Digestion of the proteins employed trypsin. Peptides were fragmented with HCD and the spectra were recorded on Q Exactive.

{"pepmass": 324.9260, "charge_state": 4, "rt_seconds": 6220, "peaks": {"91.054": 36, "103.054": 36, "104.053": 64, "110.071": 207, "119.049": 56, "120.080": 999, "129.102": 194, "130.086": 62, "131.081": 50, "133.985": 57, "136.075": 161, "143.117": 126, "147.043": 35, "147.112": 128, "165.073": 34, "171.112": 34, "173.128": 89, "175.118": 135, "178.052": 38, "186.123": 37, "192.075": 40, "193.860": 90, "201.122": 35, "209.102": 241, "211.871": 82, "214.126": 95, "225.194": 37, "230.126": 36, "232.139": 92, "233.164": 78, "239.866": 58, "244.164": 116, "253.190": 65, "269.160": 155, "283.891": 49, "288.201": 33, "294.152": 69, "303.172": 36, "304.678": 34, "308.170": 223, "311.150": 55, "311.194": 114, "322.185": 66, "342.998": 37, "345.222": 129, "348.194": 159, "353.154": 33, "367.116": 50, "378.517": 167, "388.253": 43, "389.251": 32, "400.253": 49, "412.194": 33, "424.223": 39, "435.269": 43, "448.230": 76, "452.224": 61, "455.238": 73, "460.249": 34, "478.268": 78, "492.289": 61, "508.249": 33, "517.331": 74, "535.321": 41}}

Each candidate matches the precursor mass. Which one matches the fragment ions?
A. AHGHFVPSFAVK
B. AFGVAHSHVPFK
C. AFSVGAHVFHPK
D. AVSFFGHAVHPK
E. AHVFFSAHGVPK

AHVFFSAHGVPK, listed as E. Matched fragment ions of the b and y series: 2 for A, 2 for B, 2 for C, 3 for D and 9 for E.

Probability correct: 99%
Fragment annotation: [(110.071, "H immonium"), (120.080, "F immonium"), (129.102, "y1-H2O+"), (130.086, "y1-NH3+"), (147.112, "y1+"), (209.102, "b2+"), (244.164, "y2+"), (269.160, "y5++"), (294.152, "int. HGV"), (304.678, "y6++"), (308.170, "b3+"), (348.194, "y7++"), (353.154, "int. SAHG"), (400.253, "y4+"), (455.238, "b4+")]